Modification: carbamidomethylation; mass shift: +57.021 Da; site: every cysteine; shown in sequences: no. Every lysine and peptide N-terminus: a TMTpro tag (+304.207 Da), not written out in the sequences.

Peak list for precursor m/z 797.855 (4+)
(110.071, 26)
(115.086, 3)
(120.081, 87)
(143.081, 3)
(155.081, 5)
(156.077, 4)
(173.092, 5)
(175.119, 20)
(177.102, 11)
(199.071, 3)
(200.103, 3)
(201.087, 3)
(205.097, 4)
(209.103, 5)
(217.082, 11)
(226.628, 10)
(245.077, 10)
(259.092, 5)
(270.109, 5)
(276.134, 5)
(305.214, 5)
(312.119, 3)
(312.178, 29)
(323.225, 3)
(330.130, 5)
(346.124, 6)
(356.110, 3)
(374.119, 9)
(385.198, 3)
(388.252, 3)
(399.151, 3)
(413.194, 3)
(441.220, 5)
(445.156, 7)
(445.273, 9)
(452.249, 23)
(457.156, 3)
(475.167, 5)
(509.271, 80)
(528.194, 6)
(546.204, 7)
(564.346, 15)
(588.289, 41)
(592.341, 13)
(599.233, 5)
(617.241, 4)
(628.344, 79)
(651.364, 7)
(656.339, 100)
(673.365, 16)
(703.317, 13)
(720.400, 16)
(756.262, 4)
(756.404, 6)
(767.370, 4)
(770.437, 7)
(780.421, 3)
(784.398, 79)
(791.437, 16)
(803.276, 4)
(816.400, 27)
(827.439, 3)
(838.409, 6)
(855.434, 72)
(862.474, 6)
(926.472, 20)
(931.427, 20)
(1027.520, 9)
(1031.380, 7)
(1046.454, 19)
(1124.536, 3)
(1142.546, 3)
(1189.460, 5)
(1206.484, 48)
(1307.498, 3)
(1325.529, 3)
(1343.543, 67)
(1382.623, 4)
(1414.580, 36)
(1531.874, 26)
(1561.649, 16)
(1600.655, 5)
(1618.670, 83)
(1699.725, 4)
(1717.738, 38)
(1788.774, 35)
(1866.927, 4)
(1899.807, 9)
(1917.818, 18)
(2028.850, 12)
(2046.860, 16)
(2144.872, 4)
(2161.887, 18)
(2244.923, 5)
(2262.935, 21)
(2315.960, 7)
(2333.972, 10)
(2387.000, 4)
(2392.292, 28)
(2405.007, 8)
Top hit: M(ox)GFQAATDEEAVGFAHCDDLDFEHR [very strong, 99%]
PTMs: oxidation on M1 | Monoisotopic mass: 3187.3936 Da | Intensity explained: 89% | Cleavages seen: 24 of 24 | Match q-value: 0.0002 | From protein: Vesicular inhibitory amino acid transporter (Slc32a1, O35458) | Residues: 31-55 | Precursor neutral mass: 3187.391 Da
Matched peaks:
ion	m/z
H immonium	110.071
internal AA-28	115.086
F immonium	120.081
internal AA	143.081
internal AT-18	155.081
internal AT	173.092
y1	175.119
internal GF-28	177.102
internal TD-18	199.071
internal QA	200.103
internal EA	201.087
internal GF	205.097
internal AH	209.103
internal TD	217.082
internal DE	245.077
internal EE	259.092
internal FQ	276.134
whole tag	305.214
internal EEA-18	312.119
y2	312.178
internal EEA	330.130
internal TDE	346.124
internal DEE-18	356.110
internal DEE	374.119
internal GFAH	413.194
y3	441.220
internal DEEA	445.156
b2-64	445.273
b1	452.249
internal TDEE	475.167
b2	509.271
y4	588.289
b3-64	592.341
a3	628.344
b3	656.339
y5	703.317
b4-64	720.400
a4	756.404
b4-17	767.370
b4	784.398
b5-64	791.437
y6	816.400
a5	827.439
b5-17	838.409
b5	855.434
b6-64	862.474
b6	926.472
y7	931.427
b7	1027.520
y8	1046.454
b8-18	1124.536
b8	1142.546
y9-17	1189.460
y9	1206.484
y10-18	1325.529
y10	1343.543
b10-18	1382.623
y11	1414.580
y12	1561.649
y13-18	1600.655
y13	1618.670
y14-18	1699.725
y14	1717.738
y15	1788.774
y16-18	1899.807
y16	1917.818
y17-18	2028.850
y17	2046.860
y18-17	2144.872
y18	2161.887
y19-18	2244.923
y19	2262.935
y20-18	2315.960
y20	2333.972
y21-18	2387.000
y21	2405.007

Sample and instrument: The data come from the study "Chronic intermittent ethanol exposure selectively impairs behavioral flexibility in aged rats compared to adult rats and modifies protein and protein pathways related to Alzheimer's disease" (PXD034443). The sample material stems from Rattus norvegicus. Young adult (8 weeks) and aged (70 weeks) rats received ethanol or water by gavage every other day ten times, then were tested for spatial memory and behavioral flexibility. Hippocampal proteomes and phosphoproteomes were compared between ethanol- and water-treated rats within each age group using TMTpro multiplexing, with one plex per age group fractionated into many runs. The protease used was trypsin. MS instrument: Q Exactive HF.